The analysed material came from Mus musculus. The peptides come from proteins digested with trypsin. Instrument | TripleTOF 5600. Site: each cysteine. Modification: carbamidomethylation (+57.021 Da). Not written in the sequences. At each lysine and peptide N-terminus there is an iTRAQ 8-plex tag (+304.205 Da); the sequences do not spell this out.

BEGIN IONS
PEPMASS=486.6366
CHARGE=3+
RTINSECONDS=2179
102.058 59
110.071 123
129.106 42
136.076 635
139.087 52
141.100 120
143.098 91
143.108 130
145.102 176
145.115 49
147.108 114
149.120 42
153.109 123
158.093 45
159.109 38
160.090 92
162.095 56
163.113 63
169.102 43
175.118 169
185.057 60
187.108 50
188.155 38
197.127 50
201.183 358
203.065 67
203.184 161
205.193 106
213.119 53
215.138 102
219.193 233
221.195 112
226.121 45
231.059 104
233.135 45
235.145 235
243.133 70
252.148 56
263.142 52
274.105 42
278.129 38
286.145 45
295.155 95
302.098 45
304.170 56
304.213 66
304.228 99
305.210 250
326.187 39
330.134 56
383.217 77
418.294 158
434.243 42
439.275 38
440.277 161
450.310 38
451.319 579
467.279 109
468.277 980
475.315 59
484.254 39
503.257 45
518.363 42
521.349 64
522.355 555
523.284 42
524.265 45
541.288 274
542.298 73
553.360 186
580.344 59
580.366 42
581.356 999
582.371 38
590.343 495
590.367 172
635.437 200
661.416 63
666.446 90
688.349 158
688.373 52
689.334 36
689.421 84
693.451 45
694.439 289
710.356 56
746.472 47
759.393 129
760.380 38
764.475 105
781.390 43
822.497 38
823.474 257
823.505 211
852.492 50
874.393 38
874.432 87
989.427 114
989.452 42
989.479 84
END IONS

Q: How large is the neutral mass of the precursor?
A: The m/z less the proton mass (1.00728), all multiplied by 3, is 1456.888 Da.

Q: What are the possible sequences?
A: YLIEIAK - very likely, 90%

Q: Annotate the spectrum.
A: y1 = 451.32 | y2 = 522.36 | y3 = 635.44 | y4 = 764.48 | b1 = 468.28 | b2 = 581.36 | b3 = 694.44 | b4 = 823.47 | y4-H2O = 746.47 | a1 = 440.28 | a2 = 553.36 | a3 = 666.45 | immonium Y = 136.08 | tag ion = 305.21

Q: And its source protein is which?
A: IST1 homolog (Ist1, Q9CX00), residues 165 to 171.

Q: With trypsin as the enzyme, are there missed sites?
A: No, none.

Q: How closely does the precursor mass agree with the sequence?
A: -16.1 ppm, based on a calculated m/z of 486.6444.

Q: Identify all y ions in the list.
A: y1, y2, y3 and y4.